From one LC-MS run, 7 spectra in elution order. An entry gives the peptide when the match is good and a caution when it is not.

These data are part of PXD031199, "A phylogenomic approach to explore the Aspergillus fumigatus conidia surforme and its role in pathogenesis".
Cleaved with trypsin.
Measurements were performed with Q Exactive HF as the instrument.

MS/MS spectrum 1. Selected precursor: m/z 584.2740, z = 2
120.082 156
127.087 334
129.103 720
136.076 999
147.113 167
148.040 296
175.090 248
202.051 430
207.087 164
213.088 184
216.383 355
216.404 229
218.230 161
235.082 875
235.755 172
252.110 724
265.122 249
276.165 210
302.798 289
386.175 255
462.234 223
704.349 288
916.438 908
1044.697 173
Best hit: NHPDIEGETR (medium)
Fragment assignments: b2-NH3 (235.082) | b2 (252.110) | y2 (276.165) | y4 (462.234) | y6 (704.349) | y8 (916.438)

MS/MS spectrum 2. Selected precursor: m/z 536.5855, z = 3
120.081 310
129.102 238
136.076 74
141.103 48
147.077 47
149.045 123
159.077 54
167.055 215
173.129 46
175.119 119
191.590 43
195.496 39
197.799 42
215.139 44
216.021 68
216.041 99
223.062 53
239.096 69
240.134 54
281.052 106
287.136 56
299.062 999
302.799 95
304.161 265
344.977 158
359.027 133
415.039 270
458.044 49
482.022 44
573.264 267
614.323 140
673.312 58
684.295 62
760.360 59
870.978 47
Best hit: KGGQASSGSFQPGDER (fairly high)
Precursor error: +0.7 ppm | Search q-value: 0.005
Fragment assignments: imm F (120.081) | y1 (175.119) | y5++ (287.136) | y2 (304.161) | y5 (573.264) | y6-NH3 (684.295) | b9 (760.360)

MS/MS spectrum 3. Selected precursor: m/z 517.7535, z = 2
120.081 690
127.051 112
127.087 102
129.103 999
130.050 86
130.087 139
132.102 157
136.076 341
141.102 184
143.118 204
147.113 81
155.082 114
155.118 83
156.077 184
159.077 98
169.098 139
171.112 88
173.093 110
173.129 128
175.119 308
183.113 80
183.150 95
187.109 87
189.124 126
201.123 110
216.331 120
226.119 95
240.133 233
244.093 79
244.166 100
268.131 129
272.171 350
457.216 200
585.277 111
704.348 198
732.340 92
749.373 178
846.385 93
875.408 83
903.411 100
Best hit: GGGERQFNGL (high)
Precursor error: -1.6 ppm | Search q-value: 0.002
Fragment assignments: imm F (120.081) | y1 (132.102) | y2-H2O (171.112) | y2 (189.124) | GGE internal (244.093) | b5 (457.216) | b6 (585.277) | a7 (704.348) | b7 (732.340) | b8 (846.385) | a9 (875.408) | b9 (903.411)

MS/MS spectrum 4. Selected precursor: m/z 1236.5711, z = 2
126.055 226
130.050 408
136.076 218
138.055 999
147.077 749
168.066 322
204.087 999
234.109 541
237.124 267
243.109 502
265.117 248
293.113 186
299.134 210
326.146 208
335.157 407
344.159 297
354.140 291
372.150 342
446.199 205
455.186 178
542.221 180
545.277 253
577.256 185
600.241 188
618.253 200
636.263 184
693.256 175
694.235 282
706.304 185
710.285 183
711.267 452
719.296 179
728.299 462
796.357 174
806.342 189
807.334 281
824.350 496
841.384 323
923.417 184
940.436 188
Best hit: AANDGGNQIVSGFATVTYEGGQTSQ (fairly high)
Precursor error: +3.1 ppm | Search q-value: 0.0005
Fragment assignments: y1-NH3 (130.050) | imm Y (136.076) | y1 (147.077) | y2 (234.109) | TY-CO internal (237.124) | NQ internal (243.109) | TY internal (265.117) | YE internal (293.113) | y3 (335.157) | a4 (344.159) | b4-H2O (354.140) | b4 (372.150) | y6 (577.256) | b7 (600.241) | y7 (706.304) | b8-H2O (710.285) | b8-NH3 (711.267) | b8 (728.299) | b9-NH3 (824.350) | b9 (841.384) | b10-NH3 (923.417) | b10 (940.436)

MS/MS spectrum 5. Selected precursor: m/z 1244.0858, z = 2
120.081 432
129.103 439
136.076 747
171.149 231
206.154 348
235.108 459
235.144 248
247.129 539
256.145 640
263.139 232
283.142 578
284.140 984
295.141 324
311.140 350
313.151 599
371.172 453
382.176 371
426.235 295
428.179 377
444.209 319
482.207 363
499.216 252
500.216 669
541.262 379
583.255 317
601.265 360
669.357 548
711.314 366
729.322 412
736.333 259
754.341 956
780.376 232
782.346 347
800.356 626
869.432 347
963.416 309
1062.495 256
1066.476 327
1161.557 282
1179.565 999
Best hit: FYAEKDPSQIPWSETGAAYVVE (fairly high)
Precursor error: -2.9 ppm | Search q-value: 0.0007
Fragment assignments: imm F (120.081) | imm Y (136.076) | y2 (247.129) | a2 (283.142) | PSQ-H2O internal (295.141) | b2 (311.140) | PSQ internal (313.151) | PWS internal (371.172) | b3 (382.176) | PSQI internal (426.235) | DPSQ internal (428.179) | AEKD internal (444.209) | PWSE internal (500.216) | PWSET internal (601.265) | b6-H2O (736.333) | b6 (754.341) | b19-H2O++ (1062.495) | b9 (1066.476) | b10-H2O (1161.557) | b10 (1179.565)

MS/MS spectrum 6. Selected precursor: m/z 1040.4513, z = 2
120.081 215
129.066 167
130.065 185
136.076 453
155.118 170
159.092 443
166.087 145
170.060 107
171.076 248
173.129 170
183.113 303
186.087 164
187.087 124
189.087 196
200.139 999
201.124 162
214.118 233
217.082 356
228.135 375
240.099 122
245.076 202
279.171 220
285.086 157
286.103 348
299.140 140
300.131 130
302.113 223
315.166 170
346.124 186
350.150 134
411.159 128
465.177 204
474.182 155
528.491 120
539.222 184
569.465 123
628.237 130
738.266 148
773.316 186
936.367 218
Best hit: TDEQGGGQYYWDSTVNLF (fairly high)
Precursor error: +1.1 ppm | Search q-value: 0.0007
Fragment assignments: imm F (120.081) | imm Y (136.076) | imm W (159.092) | y1 (166.087) | a2 (189.087) | b2 (217.082) | y2 (279.171) | QGGG internal (300.131) | TVN internal (315.166) | b3 (346.124) | YWD internal (465.177) | b4 (474.182) | YYWD internal (628.237) | b9 (936.367)

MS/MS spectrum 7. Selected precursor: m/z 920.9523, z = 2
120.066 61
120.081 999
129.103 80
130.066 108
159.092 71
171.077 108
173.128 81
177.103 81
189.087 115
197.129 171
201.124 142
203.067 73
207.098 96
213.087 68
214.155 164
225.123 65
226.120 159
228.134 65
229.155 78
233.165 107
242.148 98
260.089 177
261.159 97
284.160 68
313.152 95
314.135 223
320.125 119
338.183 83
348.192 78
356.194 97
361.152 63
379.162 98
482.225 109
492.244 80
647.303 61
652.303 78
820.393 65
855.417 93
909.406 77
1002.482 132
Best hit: QINPDTSVFLSDGFLST (fairly high)
Precursor error: +0.5 ppm | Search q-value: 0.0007
Fragment assignments: y1 (120.066) | imm F (120.081) | LS-CO internal (173.128) | y2-H2O (189.087) | LS internal (201.124) | SD internal (203.067) | y2 (207.098) | PD internal (213.087) | a2 (214.155) | b2-NH3 (225.123) | IN internal (228.134) | FL-CO internal (233.165) | b2 (242.148) | SDG internal (260.089) | FL internal (261.159) | PDT internal (314.135) | DGF internal (320.125) | b3-H2O (338.183) | FLS internal (348.192) | b3 (356.194) | PDTSVF internal (647.303) | b6-NH3 (652.303) | b8 (855.417) | b9 (1002.482)